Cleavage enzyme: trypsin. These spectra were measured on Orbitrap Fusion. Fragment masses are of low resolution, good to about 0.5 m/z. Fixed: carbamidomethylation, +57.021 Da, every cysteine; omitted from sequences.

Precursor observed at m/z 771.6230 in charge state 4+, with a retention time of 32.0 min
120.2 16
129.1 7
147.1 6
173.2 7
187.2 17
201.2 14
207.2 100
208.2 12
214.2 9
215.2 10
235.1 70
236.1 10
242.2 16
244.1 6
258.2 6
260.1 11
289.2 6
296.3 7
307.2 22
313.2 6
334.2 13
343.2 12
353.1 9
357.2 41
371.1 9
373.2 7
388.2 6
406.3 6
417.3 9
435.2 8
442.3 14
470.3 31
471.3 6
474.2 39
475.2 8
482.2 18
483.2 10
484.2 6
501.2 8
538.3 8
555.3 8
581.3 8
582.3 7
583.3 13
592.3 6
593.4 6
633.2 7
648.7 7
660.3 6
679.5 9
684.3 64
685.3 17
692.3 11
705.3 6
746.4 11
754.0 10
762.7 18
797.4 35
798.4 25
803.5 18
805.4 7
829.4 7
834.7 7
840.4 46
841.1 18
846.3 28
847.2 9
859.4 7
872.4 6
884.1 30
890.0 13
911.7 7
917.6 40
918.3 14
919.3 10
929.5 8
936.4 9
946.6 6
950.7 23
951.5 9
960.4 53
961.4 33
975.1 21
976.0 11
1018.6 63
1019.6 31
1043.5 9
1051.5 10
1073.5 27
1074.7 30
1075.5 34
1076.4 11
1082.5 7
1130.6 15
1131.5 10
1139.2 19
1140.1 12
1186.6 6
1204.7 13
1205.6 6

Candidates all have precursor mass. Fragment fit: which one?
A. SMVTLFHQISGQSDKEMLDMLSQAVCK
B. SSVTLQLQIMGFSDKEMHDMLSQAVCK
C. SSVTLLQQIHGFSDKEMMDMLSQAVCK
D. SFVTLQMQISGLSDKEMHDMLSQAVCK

Option D.

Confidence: near certain
Fragment matches:
a2 207.2
b2 235.1
y18²⁺ 1018.6
y24³⁺ 917.6
y23³⁺ 884.1
b19²⁺ 1074.7
y14²⁺ or y22³⁺ 846.3
y25³⁺ 950.7
y2 307.2
y17²⁺ 975.1
y20²⁺ 1139.2
y21³⁺ 803.5
imm F 120.2
b8-NH3 or y8-H2O 918.3
y15²⁺ 890.0
y21²⁺ 1204.7
b3 334.2
y6 692.3
y9 1051.5
y18³⁺ 679.5
y8 936.4
b4-H2O 417.3
b4 435.2
y1-H2O 129.1
y7 805.4
y3-H2O 388.2
y2-H2O 289.2
y1 147.1
y11²⁺ 660.3
y3 406.3
y16²⁺ 946.6